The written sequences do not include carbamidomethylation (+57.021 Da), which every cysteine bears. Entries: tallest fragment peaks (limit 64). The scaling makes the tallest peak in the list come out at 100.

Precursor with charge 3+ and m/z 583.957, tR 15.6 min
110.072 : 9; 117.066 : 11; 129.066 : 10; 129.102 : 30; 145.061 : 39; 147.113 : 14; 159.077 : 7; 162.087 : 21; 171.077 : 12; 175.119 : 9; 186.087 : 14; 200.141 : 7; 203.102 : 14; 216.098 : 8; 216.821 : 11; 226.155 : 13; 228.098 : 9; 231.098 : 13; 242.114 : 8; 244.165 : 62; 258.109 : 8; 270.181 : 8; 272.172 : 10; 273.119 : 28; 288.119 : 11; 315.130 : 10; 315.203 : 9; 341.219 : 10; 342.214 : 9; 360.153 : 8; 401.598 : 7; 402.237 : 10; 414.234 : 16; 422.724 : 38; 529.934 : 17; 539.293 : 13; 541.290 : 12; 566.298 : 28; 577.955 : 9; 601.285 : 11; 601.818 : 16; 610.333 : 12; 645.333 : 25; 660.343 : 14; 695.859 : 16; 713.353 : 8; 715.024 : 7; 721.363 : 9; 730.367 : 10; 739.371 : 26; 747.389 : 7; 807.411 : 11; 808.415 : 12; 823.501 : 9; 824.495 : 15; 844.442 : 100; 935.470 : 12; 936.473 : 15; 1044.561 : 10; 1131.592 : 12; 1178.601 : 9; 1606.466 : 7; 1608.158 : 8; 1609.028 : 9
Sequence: SGQSTSASSLPHAHSAPK
Conf.: high, 99%
Chemical formula: C72H116N24O27; Intensity explained: 61%; Backbone bonds with an ion: 15 of 17; Species: Phaffia rhodozyma; Neutral mass: 1748.849 Da; Residues the ladder does not order: S1-G2, S9-L10
What each peak is: 110.072 [Imm-H], 117.066 [a2], 129.102 [y1-H2O], 145.061 [b2], 147.113 [y1], 159.077 [internal SA], 186.087 [internal GQ], 216.098 [internal QS], 226.155 [y2-H2O], 244.165 [y2], 273.119 [b3], 315.203 [y3], 360.153 [b4], 402.237 [y4], 422.724 [y8^2], 539.293 [y5], 566.298 [y11^2], 577.955 [precursor-H2O^3], 601.285 [internal PHAHSA], 601.818 [y12^2], 610.333 [y6], 645.333 [y13^2], 695.859 [y14^2], 730.367 [y7-NH3], 739.371 [y15^2], 747.389 [y7], 844.442 [y8], 1044.561 [y10], 1131.592 [y11]

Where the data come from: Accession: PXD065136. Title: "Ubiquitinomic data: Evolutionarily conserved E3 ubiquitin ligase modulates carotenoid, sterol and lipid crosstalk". This one is from Phaffia rhodozyma. Recorded for this sample: strain: CBS 6938; genotype: wild type; material: cells; time: 12 h culture; extract: K-ε-GG ubiquitin remnant peptide enrichment. The peptides come from proteins digested with trypsin. Acquisition: HCD on Q Exactive HF-X.